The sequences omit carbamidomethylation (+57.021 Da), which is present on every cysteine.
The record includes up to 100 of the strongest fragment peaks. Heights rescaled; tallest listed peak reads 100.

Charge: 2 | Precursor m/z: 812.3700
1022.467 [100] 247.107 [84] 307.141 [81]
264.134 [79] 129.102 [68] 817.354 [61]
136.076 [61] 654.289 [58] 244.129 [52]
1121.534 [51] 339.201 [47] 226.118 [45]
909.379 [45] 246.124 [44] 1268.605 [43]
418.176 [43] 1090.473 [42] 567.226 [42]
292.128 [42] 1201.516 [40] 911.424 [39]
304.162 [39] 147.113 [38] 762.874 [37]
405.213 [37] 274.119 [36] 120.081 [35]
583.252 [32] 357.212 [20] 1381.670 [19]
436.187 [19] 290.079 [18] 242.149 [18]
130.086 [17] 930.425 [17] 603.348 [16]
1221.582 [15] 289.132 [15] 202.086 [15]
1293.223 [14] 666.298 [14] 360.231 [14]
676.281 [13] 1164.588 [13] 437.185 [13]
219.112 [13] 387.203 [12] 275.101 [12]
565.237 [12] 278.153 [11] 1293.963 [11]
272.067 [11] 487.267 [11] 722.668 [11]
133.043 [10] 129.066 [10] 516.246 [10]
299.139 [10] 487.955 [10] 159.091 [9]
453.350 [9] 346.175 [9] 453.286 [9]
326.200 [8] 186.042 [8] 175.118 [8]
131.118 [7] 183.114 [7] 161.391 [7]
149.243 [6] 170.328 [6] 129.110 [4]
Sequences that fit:
* QYIQCLYAFECK at M+1 [fairly high]
Formula: C73H107N17O21S2
Protein: AT-rich interactive domain-containing protein 1A (ARID1A, O14497)
Position in protein: 1095-1106
Assigned peaks: immonium F (120.081); y1-H2O (129.102); y1-NH3 (130.086); immonium C(cam) (133.043); immonium Y (136.076); y1 (147.113); int(AF) (219.112); int(IQ) (242.149); a2 (264.134); int(EC-H2O) (272.067); b2-H2O (274.119); b2-NH3 (275.101); y2-H2O (289.132); int(EC) (290.079); b2 (292.128); y2 (307.141); b3-H2O (387.203); b3 (405.213); y3-H2O (418.176); y3 (436.187); int(CLY) (437.185); b4-NH3 (516.246); y4-H2O (565.237); y4 (583.252); y5 (654.289); y10++ (666.298); b5-NH3 (676.281); y6 (817.354); y7 (930.425); b8-H2O (1022.467); y8 (1090.473); y9-NH3 (1201.516)
Probable co-eluting peptide: DKLFVINEVCEMK, 2+, precursor 812.91. Ions: b2 (244.129); y2 (278.153); b3 (357.212); y4 (567.226); b5 (603.348); y7 (909.379); y9 (1121.534); y10 (1268.605)

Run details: The sample under study is from Homo sapiens. Recorded for this sample: material: cultured cells; fraction: HILIC fraction 12. Proteins were proteolysed with trypsin. Acquired with HCD fragmentation.